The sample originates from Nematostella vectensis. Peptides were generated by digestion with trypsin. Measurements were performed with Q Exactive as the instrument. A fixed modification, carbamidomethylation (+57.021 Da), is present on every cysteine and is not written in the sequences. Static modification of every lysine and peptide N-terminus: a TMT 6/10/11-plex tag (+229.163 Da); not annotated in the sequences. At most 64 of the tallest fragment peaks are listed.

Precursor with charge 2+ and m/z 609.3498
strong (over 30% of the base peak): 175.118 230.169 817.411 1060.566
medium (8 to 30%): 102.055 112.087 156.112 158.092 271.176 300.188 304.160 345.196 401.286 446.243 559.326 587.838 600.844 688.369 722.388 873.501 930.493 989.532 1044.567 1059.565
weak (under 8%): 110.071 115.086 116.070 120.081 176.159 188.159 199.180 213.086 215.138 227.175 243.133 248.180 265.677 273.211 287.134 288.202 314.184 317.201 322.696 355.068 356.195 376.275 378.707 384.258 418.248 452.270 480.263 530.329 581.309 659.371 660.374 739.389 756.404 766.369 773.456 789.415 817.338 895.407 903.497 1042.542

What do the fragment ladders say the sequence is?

Precursor (2+) at m/z 609.3498: neutral mass 1216.685 Da.

Reading from the C-terminal end, the y series starts at water plus a proton (19.018):
y1 175.118: +156.100 = R
y2 288.202: +113.084 = L/I
y3 401.286: +113.084 = L/I
y4 530.329: +129.043 = E
y5 659.371: +129.042 = E
y7 873.501: +214.130 = possibly L/I + T (order not shown)
Last y -> MH+ (whole peptide): 344.19 = D with the terminal +229.16

b series (read from the N-terminus; start 1.007, a proton):
b1 345.196: +344.189 = D with the terminal +229.16
b2 446.243: +101.047 = T
b3 559.326: +113.083 = L/I
b4 688.369: +129.043 = E
b5 817.411: +129.042 = E
b6 930.493: +113.082 = L/I
Beyond the last b ion, up to the whole peptide (MH+, less water): 269.19 = possibly L/I + R (order not shown)

The matched peptide is DTLEELLR, calculated mass 1216.687 Da. Note that the steps do not separate L from I.

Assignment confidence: 99%
Interpreted peaks: 102.06 immonium E, 112.09 immonium R-NH3, 158.09 y1-NH3, 175.12 y1, 199.18 internal LL-CO, 215.14 internal TL, 227.18 internal LL, 230.17 cleaved tag, 243.13 internal LE, 271.18 y2-NH3, 288.20 y2, 317.20 a1, 345.20 b1, 384.26 y3-NH3, 401.29 y3, 418.25 a2, 446.24 b2, 530.33 y4, 559.33 b3, 659.37 y5, 660.37 a4, 688.37 b4, 789.42 a5, 817.41 b5, 873.50 y7, 930.49 b6